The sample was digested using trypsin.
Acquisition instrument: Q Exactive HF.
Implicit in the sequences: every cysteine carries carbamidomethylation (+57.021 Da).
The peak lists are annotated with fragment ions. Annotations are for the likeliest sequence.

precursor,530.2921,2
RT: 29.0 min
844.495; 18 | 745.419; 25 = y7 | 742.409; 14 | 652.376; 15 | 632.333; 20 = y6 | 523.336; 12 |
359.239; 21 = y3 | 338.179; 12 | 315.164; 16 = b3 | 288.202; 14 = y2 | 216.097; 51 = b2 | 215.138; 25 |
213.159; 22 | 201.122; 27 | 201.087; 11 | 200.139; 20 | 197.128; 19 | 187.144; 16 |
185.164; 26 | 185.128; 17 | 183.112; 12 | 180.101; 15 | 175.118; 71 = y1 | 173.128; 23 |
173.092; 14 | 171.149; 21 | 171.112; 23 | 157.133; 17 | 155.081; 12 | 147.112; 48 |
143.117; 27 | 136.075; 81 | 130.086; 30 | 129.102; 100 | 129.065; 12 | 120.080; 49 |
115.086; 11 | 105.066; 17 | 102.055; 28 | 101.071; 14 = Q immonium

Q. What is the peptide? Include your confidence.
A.
* SQVLTGN[Deamidated]AIR - probable, 95%

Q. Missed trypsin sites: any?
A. Missed sites: 0.